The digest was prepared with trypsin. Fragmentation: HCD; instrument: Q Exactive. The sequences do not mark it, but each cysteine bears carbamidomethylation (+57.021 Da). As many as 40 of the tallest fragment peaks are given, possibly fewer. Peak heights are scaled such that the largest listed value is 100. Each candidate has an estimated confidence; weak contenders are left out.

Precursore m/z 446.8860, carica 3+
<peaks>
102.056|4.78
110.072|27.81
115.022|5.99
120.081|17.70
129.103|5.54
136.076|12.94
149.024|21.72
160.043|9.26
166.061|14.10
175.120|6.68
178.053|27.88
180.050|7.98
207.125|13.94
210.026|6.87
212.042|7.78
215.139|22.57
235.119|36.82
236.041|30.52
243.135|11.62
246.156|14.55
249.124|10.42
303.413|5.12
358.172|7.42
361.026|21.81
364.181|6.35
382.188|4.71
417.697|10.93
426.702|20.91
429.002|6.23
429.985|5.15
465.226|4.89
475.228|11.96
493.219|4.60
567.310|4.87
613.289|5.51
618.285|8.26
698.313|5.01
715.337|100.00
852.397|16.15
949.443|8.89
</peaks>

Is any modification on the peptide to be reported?
The answer is no.

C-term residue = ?
That is arginine (R).

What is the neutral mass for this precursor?
1337.636 Da, obtained as 3 × (m/z − 1.00728).

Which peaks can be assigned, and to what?
- 175.120: y1
- 246.156: y2
- 618.285: y5
- 715.337: y6
- 358.172: y6++
- 852.397: y7
- 426.702: y7++
- 949.443: y8
- 475.228: y8++
- 613.289: y10++
- 243.135: b2
- 698.313: y6-NH3
- 417.697: y7-H2O++
- 215.139: a2
- 207.125: internal PH-CO
- 235.119: internal PH
- 382.188: internal FPH
- 102.056: E immonium
- 110.072: H immonium
- 120.081: F immonium

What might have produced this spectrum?
1. IEFPHPNEEAR - very high

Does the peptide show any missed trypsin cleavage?
No missed sites.

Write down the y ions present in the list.
y1, y2, y5, y6, y7, y8 and y10.

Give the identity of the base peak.
mz=715.337; ion=y6; description=the last 6 residues (PNEEAR), charge 1+

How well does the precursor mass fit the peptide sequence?
Theoretical m/z 446.8861; mass error -0.2 ppm.